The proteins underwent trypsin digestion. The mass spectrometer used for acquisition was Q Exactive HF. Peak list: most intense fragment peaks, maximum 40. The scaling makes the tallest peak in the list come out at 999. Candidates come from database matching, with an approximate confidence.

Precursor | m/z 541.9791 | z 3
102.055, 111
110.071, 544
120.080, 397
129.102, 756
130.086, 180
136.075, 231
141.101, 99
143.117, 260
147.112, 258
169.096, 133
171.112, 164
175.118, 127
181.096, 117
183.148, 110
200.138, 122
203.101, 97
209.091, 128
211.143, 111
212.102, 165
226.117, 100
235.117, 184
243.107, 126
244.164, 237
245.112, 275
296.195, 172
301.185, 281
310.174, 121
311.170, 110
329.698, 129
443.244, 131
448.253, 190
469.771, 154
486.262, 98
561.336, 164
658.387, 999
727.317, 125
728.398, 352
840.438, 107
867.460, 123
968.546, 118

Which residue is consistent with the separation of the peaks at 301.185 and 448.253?
Taking the difference yields 147.068, in agreement with phenylalanine (F), residue mass 147.068.

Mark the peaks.
120.080 Imm-F, 129.102 y1-H2O, 130.086 y1-NH3, 143.117 a2, 147.112 y1, 171.112 b2, 183.148 int PL-CO, 211.143 int PL, 212.102 int PN, 244.164 y2, 301.185 y3, 311.170 int PNV, 329.698 y6++, 448.253 y4, 486.262 int NKKD, 561.336 y5, 658.387 y6, 867.460 b8, 968.546 y9

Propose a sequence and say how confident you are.
1) VANKKDPNVPLFGPK: 0.99